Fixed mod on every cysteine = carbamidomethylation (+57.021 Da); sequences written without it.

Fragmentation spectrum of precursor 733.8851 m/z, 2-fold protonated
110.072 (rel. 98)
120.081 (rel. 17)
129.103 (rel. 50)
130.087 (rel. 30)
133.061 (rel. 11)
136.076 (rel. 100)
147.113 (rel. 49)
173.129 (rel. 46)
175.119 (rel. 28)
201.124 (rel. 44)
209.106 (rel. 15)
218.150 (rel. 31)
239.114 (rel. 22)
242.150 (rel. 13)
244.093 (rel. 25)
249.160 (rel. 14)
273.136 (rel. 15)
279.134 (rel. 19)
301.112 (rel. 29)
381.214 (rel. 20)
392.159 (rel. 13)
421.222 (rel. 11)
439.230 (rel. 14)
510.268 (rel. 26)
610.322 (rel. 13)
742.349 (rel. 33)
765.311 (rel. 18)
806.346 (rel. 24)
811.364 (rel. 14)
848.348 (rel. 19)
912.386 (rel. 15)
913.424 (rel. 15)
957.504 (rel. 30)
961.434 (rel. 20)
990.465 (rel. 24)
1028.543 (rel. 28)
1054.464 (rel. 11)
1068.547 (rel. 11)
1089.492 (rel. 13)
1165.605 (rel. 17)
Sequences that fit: {"SLTHAFTVASAYAK": "confident, 99%"}
Modifications: none
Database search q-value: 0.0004
Source protein: 39S ribosomal protein L37, mitochondrial (LOC113504867, A0A7E5WS78)
Residues: 311-324
Species: Trichoplusia ni
Neutral mass: 1465.756 Da
Peak labels:
110.072 (rel. 98) "immonium H"
120.081 (rel. 17) "immonium F"
129.103 (rel. 50) "y1-H2O+"
130.087 (rel. 30) "y1-NH3+"
133.061 (rel. 11) "none"
136.076 (rel. 100) "immonium Y"
147.113 (rel. 49) "y1+"
173.129 (rel. 46) "a2+"
175.119 (rel. 28) "none"
201.124 (rel. 44) "b2+"
209.106 (rel. 15) "none"
218.150 (rel. 31) "y2+"
239.114 (rel. 22) "internal TH"
242.150 (rel. 13) "none"
244.093 (rel. 25) "none"
249.160 (rel. 14) "none"
273.136 (rel. 15) "none"
279.134 (rel. 19) "none"
301.112 (rel. 29) "none"
381.214 (rel. 20) "y3+"
392.159 (rel. 13) "none"
421.222 (rel. 11) "b4-H2O+"
439.230 (rel. 14) "b4+"
510.268 (rel. 26) "b5+"
610.322 (rel. 13) "y6+"
742.349 (rel. 33) "none"
765.311 (rel. 18) "none"
806.346 (rel. 24) "none"
811.364 (rel. 14) "none"
848.348 (rel. 19) "none"
912.386 (rel. 15) "none"
913.424 (rel. 15) "none"
957.504 (rel. 30) "y9+"
961.434 (rel. 20) "none"
990.465 (rel. 24) "none"
1028.543 (rel. 28) "y10+"
1054.464 (rel. 11) "none"
1068.547 (rel. 11) "b11-H2O+"
1089.492 (rel. 13) "none"
1165.605 (rel. 17) "y11+"

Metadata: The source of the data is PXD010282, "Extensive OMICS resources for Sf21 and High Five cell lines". Species listed for the study: Spodoptera frugiperda and Trichoplusia ni. Recorded for this sample: strain: Sf21; material: cells; extract: tryptic peptides, high pH reversed-phase prefractionated; method: MaxQuant Andromeda peak list, HCD FTMS. The digest was prepared with trypsin. Fragments with a clear isotope pattern were recalculated as singly charged ions.